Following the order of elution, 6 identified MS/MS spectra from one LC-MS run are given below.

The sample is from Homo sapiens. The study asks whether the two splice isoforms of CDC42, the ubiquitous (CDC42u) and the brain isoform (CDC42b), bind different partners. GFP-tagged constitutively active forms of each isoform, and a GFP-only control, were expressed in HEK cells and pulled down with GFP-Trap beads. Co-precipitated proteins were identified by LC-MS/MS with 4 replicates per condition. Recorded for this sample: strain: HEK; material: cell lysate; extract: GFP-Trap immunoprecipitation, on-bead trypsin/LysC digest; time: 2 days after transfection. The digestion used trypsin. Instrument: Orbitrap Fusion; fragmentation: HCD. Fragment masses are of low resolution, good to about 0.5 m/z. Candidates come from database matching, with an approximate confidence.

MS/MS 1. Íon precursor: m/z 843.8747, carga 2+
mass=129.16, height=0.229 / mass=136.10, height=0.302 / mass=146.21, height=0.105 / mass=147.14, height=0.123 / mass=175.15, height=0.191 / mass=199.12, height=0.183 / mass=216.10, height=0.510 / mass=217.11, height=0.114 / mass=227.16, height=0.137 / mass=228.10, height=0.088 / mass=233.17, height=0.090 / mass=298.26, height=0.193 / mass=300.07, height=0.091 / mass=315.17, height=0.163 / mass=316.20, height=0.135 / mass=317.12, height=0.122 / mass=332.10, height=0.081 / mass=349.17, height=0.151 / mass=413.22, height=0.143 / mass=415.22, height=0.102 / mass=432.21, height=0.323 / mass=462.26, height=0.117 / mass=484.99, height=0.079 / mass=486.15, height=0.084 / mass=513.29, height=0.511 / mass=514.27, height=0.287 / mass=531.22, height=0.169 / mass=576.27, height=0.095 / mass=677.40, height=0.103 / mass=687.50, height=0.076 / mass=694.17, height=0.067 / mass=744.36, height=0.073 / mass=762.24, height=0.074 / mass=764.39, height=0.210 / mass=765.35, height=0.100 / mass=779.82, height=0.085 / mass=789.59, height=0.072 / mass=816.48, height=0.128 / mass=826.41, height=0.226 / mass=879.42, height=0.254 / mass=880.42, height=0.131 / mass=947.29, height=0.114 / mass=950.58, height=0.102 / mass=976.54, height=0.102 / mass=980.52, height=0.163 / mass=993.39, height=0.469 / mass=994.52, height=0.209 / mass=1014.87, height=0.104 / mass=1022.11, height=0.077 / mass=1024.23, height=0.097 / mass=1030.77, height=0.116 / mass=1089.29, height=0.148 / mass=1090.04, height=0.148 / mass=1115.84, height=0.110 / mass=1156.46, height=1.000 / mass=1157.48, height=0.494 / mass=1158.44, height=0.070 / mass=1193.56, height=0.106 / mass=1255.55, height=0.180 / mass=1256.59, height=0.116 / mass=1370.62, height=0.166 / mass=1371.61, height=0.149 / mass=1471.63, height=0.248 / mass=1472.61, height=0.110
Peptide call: SQTDVYNDSTNLACR, probability 90%
Peaks accounted for:
mass=129.16, height=0.229 [?] / mass=136.10, height=0.302 [immonium Y] / mass=146.21, height=0.105 [?] / mass=147.14, height=0.123 [?] / mass=175.15, height=0.191 [y1] / mass=199.12, height=0.183 [b2-NH3] / mass=216.10, height=0.510 [b2] / mass=217.11, height=0.114 [?] / mass=227.16, height=0.137 [?] / mass=228.10, height=0.088 [?] / mass=233.17, height=0.090 [?] / mass=298.26, height=0.193 [?] / mass=300.07, height=0.091 [b3-NH3] / mass=315.17, height=0.163 [?] / mass=316.20, height=0.135 [?] / mass=317.12, height=0.122 [b3] / mass=332.10, height=0.081 [y3-NH3] / mass=349.17, height=0.151 [y3] / mass=413.22, height=0.143 [?] / mass=415.22, height=0.102 [b4-NH3] / mass=432.21, height=0.323 [b4] / mass=462.26, height=0.117 [y4] / mass=484.99, height=0.079 [?] / mass=486.15, height=0.084 [?] / mass=513.29, height=0.511 [b5-H2O] / mass=514.27, height=0.287 [?] / mass=531.22, height=0.169 [b5] / mass=576.27, height=0.095 [y5] / mass=677.40, height=0.103 [y6] / mass=687.50, height=0.076 [?] / mass=694.17, height=0.067 [b6] / mass=744.36, height=0.073 [?] / mass=762.24, height=0.074 [?] / mass=764.39, height=0.210 [y7] / mass=765.35, height=0.100 [y7 M+1] / mass=779.82, height=0.085 [?] / mass=789.59, height=0.072 [?] / mass=816.48, height=0.128 [?] / mass=826.41, height=0.226 [?] / mass=879.42, height=0.254 [y8] / mass=880.42, height=0.131 [y8 M+1] / mass=947.29, height=0.114 [?] / mass=950.58, height=0.102 [?] / mass=976.54, height=0.102 [?] / mass=980.52, height=0.163 [?] / mass=993.39, height=0.469 [y9] / mass=994.52, height=0.209 [y9 M+1] / mass=1014.87, height=0.104 [?] / mass=1022.11, height=0.077 [?] / mass=1024.23, height=0.097 [?] / mass=1030.77, height=0.116 [?] / mass=1089.29, height=0.148 [?] / mass=1090.04, height=0.148 [?] / mass=1115.84, height=0.110 [?] / mass=1156.46, height=1.000 [y10] / mass=1157.48, height=0.494 [y10 M+1] / mass=1158.44, height=0.070 [?] / mass=1193.56, height=0.106 [?] / mass=1255.55, height=0.180 [y11] / mass=1256.59, height=0.116 [y11 M+1] / mass=1370.62, height=0.166 [y12] / mass=1371.61, height=0.149 [y12 M+1] / mass=1471.63, height=0.248 [y13] / mass=1472.61, height=0.110 [y13 M+1]

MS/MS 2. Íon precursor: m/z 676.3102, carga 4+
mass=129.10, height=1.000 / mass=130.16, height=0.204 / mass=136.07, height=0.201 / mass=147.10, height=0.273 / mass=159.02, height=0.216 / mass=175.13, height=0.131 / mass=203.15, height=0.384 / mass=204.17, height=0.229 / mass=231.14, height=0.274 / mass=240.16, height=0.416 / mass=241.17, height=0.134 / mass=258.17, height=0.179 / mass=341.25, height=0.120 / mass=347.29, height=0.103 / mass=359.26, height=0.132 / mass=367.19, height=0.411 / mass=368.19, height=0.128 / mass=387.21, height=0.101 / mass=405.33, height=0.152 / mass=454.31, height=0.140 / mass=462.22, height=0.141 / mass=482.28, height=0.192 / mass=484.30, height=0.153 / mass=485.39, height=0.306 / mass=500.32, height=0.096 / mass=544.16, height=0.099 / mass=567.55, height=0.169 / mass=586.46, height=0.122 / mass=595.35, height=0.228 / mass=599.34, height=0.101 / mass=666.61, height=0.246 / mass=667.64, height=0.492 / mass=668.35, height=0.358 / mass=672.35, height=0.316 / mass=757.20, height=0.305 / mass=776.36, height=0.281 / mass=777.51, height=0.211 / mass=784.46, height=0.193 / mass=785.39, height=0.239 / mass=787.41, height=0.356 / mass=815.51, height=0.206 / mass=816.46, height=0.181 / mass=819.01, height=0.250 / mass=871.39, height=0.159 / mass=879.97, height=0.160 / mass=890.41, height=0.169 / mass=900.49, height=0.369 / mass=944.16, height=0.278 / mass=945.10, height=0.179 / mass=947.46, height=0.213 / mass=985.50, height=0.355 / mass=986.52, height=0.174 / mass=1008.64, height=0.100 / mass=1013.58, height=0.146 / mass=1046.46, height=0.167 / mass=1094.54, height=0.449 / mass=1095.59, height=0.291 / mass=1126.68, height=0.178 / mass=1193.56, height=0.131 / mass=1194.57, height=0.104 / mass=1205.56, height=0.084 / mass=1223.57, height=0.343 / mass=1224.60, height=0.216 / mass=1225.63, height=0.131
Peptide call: TEQKEAEGAEWLHFASCGEDHTVK, probability 90%
Peaks accounted for:
mass=129.10, height=1.000 [y1-H2O] / mass=130.16, height=0.204 [?] / mass=136.07, height=0.201 [?] / mass=147.10, height=0.273 [y1] / mass=159.02, height=0.216 [immonium W] / mass=175.13, height=0.131 [?] / mass=203.15, height=0.384 [a2] / mass=204.17, height=0.229 [?] / mass=231.14, height=0.274 [b2] / mass=240.16, height=0.416 [?] / mass=241.17, height=0.134 [?] / mass=258.17, height=0.179 [?] / mass=341.25, height=0.120 [?] / mass=347.29, height=0.103 [y3] / mass=359.26, height=0.132 [b3] / mass=367.19, height=0.411 [?] / mass=368.19, height=0.128 [?] / mass=387.21, height=0.101 [?] / mass=405.33, height=0.152 [?] / mass=454.31, height=0.140 [?] / mass=462.22, height=0.141 [?] / mass=482.28, height=0.192 [?] / mass=484.30, height=0.153 [y4] / mass=485.39, height=0.306 [?] / mass=500.32, height=0.096 [?] / mass=544.16, height=0.099 [y14+++] / mass=567.55, height=0.169 [?] / mass=586.46, height=0.122 [?] / mass=595.35, height=0.228 [?] / mass=599.34, height=0.101 [y5] / mass=666.61, height=0.246 [?] / mass=667.64, height=0.492 [?] / mass=668.35, height=0.358 [?] / mass=672.35, height=0.316 [?] / mass=757.20, height=0.305 [?] / mass=776.36, height=0.281 [?] / mass=777.51, height=0.211 [?] / mass=784.46, height=0.193 [?] / mass=785.39, height=0.239 [y7] / mass=787.41, height=0.356 [?] / mass=815.51, height=0.206 [y14++] / mass=816.46, height=0.181 [?] / mass=819.01, height=0.250 [?] / mass=871.39, height=0.159 [?] / mass=879.97, height=0.160 [y15++] / mass=890.41, height=0.169 [?] / mass=900.49, height=0.369 [?] / mass=944.16, height=0.278 [y17++] / mass=945.10, height=0.179 [?] / mass=947.46, height=0.213 [?] / mass=985.50, height=0.355 [?] / mass=986.52, height=0.174 [?] / mass=1008.64, height=0.100 [y18++] / mass=1013.58, height=0.146 [?] / mass=1046.46, height=0.167 [y10] / mass=1094.54, height=0.449 [?] / mass=1095.59, height=0.291 [?] / mass=1126.68, height=0.178 [?] / mass=1193.56, height=0.131 [y11] / mass=1194.57, height=0.104 [y11 M+1] / mass=1205.56, height=0.084 [?] / mass=1223.57, height=0.343 [?] / mass=1224.60, height=0.216 [?] / mass=1225.63, height=0.131 [?]

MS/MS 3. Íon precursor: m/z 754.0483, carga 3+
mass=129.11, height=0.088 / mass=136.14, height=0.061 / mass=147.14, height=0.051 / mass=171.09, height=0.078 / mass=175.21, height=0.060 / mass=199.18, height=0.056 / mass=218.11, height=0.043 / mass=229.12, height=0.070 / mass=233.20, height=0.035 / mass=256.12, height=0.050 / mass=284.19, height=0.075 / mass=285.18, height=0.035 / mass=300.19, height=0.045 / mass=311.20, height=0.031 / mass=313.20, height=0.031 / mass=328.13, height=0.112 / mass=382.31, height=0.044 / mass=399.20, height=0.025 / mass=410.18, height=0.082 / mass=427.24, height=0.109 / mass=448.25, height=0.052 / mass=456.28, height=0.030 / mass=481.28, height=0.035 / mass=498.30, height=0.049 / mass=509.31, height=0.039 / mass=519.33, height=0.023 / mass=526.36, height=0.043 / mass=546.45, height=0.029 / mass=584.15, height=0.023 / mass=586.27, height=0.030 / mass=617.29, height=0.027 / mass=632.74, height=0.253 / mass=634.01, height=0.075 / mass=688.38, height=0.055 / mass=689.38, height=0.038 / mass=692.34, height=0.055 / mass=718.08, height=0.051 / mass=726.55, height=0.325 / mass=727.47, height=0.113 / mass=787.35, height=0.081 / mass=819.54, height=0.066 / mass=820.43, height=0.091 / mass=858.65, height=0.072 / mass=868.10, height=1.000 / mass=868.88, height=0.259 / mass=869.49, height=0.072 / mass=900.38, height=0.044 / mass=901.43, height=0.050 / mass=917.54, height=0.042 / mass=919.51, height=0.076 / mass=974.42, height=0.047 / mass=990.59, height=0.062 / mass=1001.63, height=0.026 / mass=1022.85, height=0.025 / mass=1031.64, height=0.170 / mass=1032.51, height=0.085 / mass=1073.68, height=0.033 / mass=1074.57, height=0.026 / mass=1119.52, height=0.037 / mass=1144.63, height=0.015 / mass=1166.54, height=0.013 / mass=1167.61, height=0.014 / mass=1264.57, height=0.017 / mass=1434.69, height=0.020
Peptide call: VVNGGVPWPSPCPSPSSRPPSR, probability 90%
Peaks accounted for:
mass=129.11, height=0.088 [?] / mass=136.14, height=0.061 [?] / mass=147.14, height=0.051 [?] / mass=171.09, height=0.078 [?] / mass=175.21, height=0.060 [y1] / mass=199.18, height=0.056 [b2] / mass=218.11, height=0.043 [?] / mass=229.12, height=0.070 [?] / mass=233.20, height=0.035 [?] / mass=256.12, height=0.050 [?] / mass=284.19, height=0.075 [?] / mass=285.18, height=0.035 [?] / mass=300.19, height=0.045 [?] / mass=311.20, height=0.031 [?] / mass=313.20, height=0.031 [b3] / mass=328.13, height=0.112 [?] / mass=382.31, height=0.044 [?] / mass=399.20, height=0.025 [?] / mass=410.18, height=0.082 [b5-NH3] / mass=427.24, height=0.109 [b5] / mass=448.25, height=0.052 [?] / mass=456.28, height=0.030 [y4] / mass=481.28, height=0.035 [?] / mass=498.30, height=0.049 [?] / mass=509.31, height=0.039 [b6-NH3] / mass=519.33, height=0.023 [?] / mass=526.36, height=0.043 [b6] / mass=546.45, height=0.029 [?] / mass=584.15, height=0.023 [?] / mass=586.27, height=0.030 [?] / mass=617.29, height=0.027 [?] / mass=632.74, height=0.253 [?] / mass=634.01, height=0.075 [?] / mass=688.38, height=0.055 [?] / mass=689.38, height=0.038 [?] / mass=692.34, height=0.055 [?] / mass=718.08, height=0.051 [?] / mass=726.55, height=0.325 [y14++] / mass=727.47, height=0.113 [?] / mass=787.35, height=0.081 [?] / mass=819.54, height=0.066 [y15++] / mass=820.43, height=0.091 [?] / mass=858.65, height=0.072 [?] / mass=868.10, height=1.000 [y16++] / mass=868.88, height=0.259 [?] / mass=869.49, height=0.072 [?] / mass=900.38, height=0.044 [?] / mass=901.43, height=0.050 [?] / mass=917.54, height=0.042 [y17++] / mass=919.51, height=0.076 [?] / mass=974.42, height=0.047 [y19++] / mass=990.59, height=0.062 [?] / mass=1001.63, height=0.026 [?] / mass=1022.85, height=0.025 [?] / mass=1031.64, height=0.170 [y20++] / mass=1032.51, height=0.085 [?] / mass=1073.68, height=0.033 [?] / mass=1074.57, height=0.026 [?] / mass=1119.52, height=0.037 [?] / mass=1144.63, height=0.015 [?] / mass=1166.54, height=0.013 [?] / mass=1167.61, height=0.014 [?] / mass=1264.57, height=0.017 [?] / mass=1434.69, height=0.020 [?]

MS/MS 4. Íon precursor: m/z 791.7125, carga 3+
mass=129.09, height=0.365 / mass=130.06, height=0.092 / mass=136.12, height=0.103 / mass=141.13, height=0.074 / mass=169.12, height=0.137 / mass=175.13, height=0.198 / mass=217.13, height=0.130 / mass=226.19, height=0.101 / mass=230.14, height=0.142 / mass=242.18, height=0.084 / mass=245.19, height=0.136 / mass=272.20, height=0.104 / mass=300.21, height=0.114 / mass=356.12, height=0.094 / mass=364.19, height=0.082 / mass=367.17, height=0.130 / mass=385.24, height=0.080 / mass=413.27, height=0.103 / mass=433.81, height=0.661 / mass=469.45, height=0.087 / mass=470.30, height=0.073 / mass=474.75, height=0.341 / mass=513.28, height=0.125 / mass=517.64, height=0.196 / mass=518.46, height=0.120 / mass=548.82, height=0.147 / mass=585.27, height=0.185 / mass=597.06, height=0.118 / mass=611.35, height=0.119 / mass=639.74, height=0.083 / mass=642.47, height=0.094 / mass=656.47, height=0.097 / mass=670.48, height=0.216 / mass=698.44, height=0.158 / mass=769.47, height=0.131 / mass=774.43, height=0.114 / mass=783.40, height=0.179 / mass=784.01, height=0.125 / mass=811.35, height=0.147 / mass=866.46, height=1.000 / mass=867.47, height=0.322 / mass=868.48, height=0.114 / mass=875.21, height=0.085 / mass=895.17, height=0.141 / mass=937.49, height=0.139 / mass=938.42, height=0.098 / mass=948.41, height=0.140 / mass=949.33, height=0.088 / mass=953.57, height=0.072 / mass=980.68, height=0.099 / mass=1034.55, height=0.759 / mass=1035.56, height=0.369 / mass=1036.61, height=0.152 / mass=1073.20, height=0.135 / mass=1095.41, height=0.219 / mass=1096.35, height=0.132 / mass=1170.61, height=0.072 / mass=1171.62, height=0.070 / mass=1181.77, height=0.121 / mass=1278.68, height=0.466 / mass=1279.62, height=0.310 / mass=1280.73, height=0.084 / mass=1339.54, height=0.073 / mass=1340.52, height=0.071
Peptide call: TQHCDPEHFPFPAPANAPLQR, probability 90%
Peaks accounted for:
mass=129.09, height=0.365 [?] / mass=130.06, height=0.092 [?] / mass=136.12, height=0.103 [?] / mass=141.13, height=0.074 [?] / mass=169.12, height=0.137 [?] / mass=175.13, height=0.198 [y1] / mass=217.13, height=0.130 [?] / mass=226.19, height=0.101 [?] / mass=230.14, height=0.142 [b2] / mass=242.18, height=0.084 [?] / mass=245.19, height=0.136 [?] / mass=272.20, height=0.104 [?] / mass=300.21, height=0.114 [?] / mass=356.12, height=0.094 [?] / mass=364.19, height=0.082 [?] / mass=367.17, height=0.130 [b3] / mass=385.24, height=0.080 [y7++] / mass=413.27, height=0.103 [?] / mass=433.81, height=0.661 [y8++] / mass=469.45, height=0.087 [y9++] / mass=470.30, height=0.073 [?] / mass=474.75, height=0.341 [b8++] / mass=513.28, height=0.125 [y4] / mass=517.64, height=0.196 [?] / mass=518.46, height=0.120 [?] / mass=548.82, height=0.147 [?] / mass=585.27, height=0.185 [b5] / mass=597.06, height=0.118 [b10++ or y16+++] / mass=611.35, height=0.119 [?] / mass=639.74, height=0.083 [y12++] / mass=642.47, height=0.094 [?] / mass=656.47, height=0.097 [?] / mass=670.48, height=0.216 [b11++] / mass=698.44, height=0.158 [y6] / mass=769.47, height=0.131 [y7] / mass=774.43, height=0.114 [?] / mass=783.40, height=0.179 [?] / mass=784.01, height=0.125 [?] / mass=811.35, height=0.147 [b7] / mass=866.46, height=1.000 [y8] / mass=867.47, height=0.322 [y8 M+1] / mass=868.48, height=0.114 [?] / mass=875.21, height=0.085 [?] / mass=895.17, height=0.141 [y16++] / mass=937.49, height=0.139 [y9] / mass=938.42, height=0.098 [y9 M+1] / mass=948.41, height=0.140 [b8] / mass=949.33, height=0.088 [b8 M+1] / mass=953.57, height=0.072 [?] / mass=980.68, height=0.099 [?] / mass=1034.55, height=0.759 [y10] / mass=1035.56, height=0.369 [y10 M+1] / mass=1036.61, height=0.152 [?] / mass=1073.20, height=0.135 [?] / mass=1095.41, height=0.219 [b9] / mass=1096.35, height=0.132 [b9 M+1] / mass=1170.61, height=0.072 [?] / mass=1171.62, height=0.070 [?] / mass=1181.77, height=0.121 [y11] / mass=1278.68, height=0.466 [y12] / mass=1279.62, height=0.310 [y12 M+1] / mass=1280.73, height=0.084 [?] / mass=1339.54, height=0.073 [b11] / mass=1340.52, height=0.071 [b11 M+1]

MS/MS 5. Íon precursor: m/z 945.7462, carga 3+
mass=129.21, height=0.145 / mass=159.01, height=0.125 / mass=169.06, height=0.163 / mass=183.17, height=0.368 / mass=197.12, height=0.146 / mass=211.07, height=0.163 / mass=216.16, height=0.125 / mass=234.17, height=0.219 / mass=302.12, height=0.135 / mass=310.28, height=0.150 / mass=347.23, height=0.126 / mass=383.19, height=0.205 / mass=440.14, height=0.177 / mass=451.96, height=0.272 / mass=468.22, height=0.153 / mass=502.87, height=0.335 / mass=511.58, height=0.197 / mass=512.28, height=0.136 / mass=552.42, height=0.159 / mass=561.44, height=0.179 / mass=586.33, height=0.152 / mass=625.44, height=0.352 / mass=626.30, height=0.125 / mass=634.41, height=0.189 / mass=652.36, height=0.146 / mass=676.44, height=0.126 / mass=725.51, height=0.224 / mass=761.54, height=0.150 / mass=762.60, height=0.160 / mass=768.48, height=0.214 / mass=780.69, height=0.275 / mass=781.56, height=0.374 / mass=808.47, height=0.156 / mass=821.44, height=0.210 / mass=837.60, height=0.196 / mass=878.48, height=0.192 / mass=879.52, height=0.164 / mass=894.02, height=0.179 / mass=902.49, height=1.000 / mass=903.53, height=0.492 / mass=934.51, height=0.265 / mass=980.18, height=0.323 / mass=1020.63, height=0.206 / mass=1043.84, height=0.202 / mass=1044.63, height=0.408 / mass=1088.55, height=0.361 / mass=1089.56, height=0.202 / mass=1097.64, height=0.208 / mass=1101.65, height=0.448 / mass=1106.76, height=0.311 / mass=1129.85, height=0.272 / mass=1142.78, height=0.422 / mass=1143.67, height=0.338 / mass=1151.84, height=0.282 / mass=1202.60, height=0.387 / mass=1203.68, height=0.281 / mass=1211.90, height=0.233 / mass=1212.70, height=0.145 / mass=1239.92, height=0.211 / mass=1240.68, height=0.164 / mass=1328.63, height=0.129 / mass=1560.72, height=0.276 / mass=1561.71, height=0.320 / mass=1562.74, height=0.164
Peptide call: LHGGFDSDCSEDGEALNGEPELDLTSK, probability 90%
Peaks accounted for:
mass=129.21, height=0.145 [y1-H2O] / mass=159.01, height=0.125 [?] / mass=169.06, height=0.163 [?] / mass=183.17, height=0.368 [b4++] / mass=197.12, height=0.146 [?] / mass=211.07, height=0.163 [?] / mass=216.16, height=0.125 [y2-H2O] / mass=234.17, height=0.219 [y2] / mass=302.12, height=0.135 [?] / mass=310.28, height=0.150 [?] / mass=347.23, height=0.126 [b4-H2O] / mass=383.19, height=0.205 [?] / mass=440.14, height=0.177 [?] / mass=451.96, height=0.272 [y8++] / mass=468.22, height=0.153 [?] / mass=502.87, height=0.335 [?] / mass=511.58, height=0.197 [?] / mass=512.28, height=0.136 [b5] / mass=552.42, height=0.159 [?] / mass=561.44, height=0.179 [?] / mass=586.33, height=0.152 [?] / mass=625.44, height=0.352 [?] / mass=626.30, height=0.125 [?] / mass=634.41, height=0.189 [?] / mass=652.36, height=0.146 [?] / mass=676.44, height=0.126 [y6] / mass=725.51, height=0.224 [b14++] / mass=761.54, height=0.150 [?] / mass=762.60, height=0.160 [?] / mass=768.48, height=0.214 [?] / mass=780.69, height=0.275 [?] / mass=781.56, height=0.374 [?] / mass=808.47, height=0.156 [b16-H2O++] / mass=821.44, height=0.210 [?] / mass=837.60, height=0.196 [?] / mass=878.48, height=0.192 [?] / mass=879.52, height=0.164 [?] / mass=894.02, height=0.179 [b18-H2O++] / mass=902.49, height=1.000 [y8] / mass=903.53, height=0.492 [y8 M+1] / mass=934.51, height=0.265 [?] / mass=980.18, height=0.323 [?] / mass=1020.63, height=0.206 [?] / mass=1043.84, height=0.202 [?] / mass=1044.63, height=0.408 [?] / mass=1088.55, height=0.361 [y10] / mass=1089.56, height=0.202 [y10 M+1] / mass=1097.64, height=0.208 [?] / mass=1101.65, height=0.448 [?] / mass=1106.76, height=0.311 [?] / mass=1129.85, height=0.272 [?] / mass=1142.78, height=0.422 [?] / mass=1143.67, height=0.338 [?] / mass=1151.84, height=0.282 [?] / mass=1202.60, height=0.387 [y11] / mass=1203.68, height=0.281 [y11 M+1] / mass=1211.90, height=0.233 [?] / mass=1212.70, height=0.145 [?] / mass=1239.92, height=0.211 [?] / mass=1240.68, height=0.164 [?] / mass=1328.63, height=0.129 [?] / mass=1560.72, height=0.276 [?] / mass=1561.71, height=0.320 [?] / mass=1562.74, height=0.164 [?]

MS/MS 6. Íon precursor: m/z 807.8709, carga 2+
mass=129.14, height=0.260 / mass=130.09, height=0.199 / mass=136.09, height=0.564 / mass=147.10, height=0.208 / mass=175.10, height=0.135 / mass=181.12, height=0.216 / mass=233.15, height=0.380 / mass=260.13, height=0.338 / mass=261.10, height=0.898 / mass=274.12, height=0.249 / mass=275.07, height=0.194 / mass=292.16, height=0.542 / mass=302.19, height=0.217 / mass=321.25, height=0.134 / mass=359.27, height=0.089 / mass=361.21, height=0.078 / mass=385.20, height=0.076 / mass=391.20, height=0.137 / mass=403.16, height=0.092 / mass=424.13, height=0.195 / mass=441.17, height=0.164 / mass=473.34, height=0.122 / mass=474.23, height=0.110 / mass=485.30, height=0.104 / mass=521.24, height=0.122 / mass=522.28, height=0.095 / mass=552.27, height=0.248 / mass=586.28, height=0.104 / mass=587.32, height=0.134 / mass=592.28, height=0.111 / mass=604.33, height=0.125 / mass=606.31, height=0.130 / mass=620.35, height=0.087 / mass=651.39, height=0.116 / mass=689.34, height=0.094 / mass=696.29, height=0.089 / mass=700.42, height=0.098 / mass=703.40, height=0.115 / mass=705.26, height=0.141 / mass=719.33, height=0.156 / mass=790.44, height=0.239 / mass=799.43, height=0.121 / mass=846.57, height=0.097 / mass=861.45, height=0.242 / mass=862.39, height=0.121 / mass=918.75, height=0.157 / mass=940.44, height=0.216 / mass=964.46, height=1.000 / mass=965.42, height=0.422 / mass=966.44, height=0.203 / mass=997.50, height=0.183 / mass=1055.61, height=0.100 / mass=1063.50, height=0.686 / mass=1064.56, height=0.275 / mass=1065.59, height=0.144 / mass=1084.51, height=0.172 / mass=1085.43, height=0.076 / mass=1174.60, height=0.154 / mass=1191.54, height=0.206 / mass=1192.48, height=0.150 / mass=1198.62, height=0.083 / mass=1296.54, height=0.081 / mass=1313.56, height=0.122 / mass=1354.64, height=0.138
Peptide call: MEYQVCAADMNVLK, probability 90%
Peaks accounted for:
mass=129.14, height=0.260 [y1-H2O] / mass=130.09, height=0.199 [?] / mass=136.09, height=0.564 [immonium Y] / mass=147.10, height=0.208 [y1] / mass=175.10, height=0.135 [?] / mass=181.12, height=0.216 [?] / mass=233.15, height=0.380 [a2] / mass=260.13, height=0.338 [y2] / mass=261.10, height=0.898 [b2] / mass=274.12, height=0.249 [?] / mass=275.07, height=0.194 [?] / mass=292.16, height=0.542 [?] / mass=302.19, height=0.217 [?] / mass=321.25, height=0.134 [?] / mass=359.27, height=0.089 [y3] / mass=361.21, height=0.078 [?] / mass=385.20, height=0.076 [?] / mass=391.20, height=0.137 [?] / mass=403.16, height=0.092 [?] / mass=424.13, height=0.195 [b3] / mass=441.17, height=0.164 [?] / mass=473.34, height=0.122 [y4] / mass=474.23, height=0.110 [?] / mass=485.30, height=0.104 [?] / mass=521.24, height=0.122 [?] / mass=522.28, height=0.095 [?] / mass=552.27, height=0.248 [b4] / mass=586.28, height=0.104 [y5-H2O] / mass=587.32, height=0.134 [y5-NH3 or y11-H2O++] / mass=592.28, height=0.111 [?] / mass=604.33, height=0.125 [y5] / mass=606.31, height=0.130 [?] / mass=620.35, height=0.087 [?] / mass=651.39, height=0.116 [b5] / mass=689.34, height=0.094 [?] / mass=696.29, height=0.089 [?] / mass=700.42, height=0.098 [?] / mass=703.40, height=0.115 [?] / mass=705.26, height=0.141 [?] / mass=719.33, height=0.156 [y6] / mass=790.44, height=0.239 [y7] / mass=799.43, height=0.121 [?] / mass=846.57, height=0.097 [?] / mass=861.45, height=0.242 [y8] / mass=862.39, height=0.121 [y8 M+1] / mass=918.75, height=0.157 [?] / mass=940.44, height=0.216 [?] / mass=964.46, height=1.000 [y9] / mass=965.42, height=0.422 [y9 M+1] / mass=966.44, height=0.203 [?] / mass=997.50, height=0.183 [?] / mass=1055.61, height=0.100 [?] / mass=1063.50, height=0.686 [y10] / mass=1064.56, height=0.275 [y10 M+1] / mass=1065.59, height=0.144 [?] / mass=1084.51, height=0.172 [?] / mass=1085.43, height=0.076 [?] / mass=1174.60, height=0.154 [?] / mass=1191.54, height=0.206 [y11] / mass=1192.48, height=0.150 [y11 M+1] / mass=1198.62, height=0.083 [?] / mass=1296.54, height=0.081 [?] / mass=1313.56, height=0.122 [?] / mass=1354.64, height=0.138 [y12]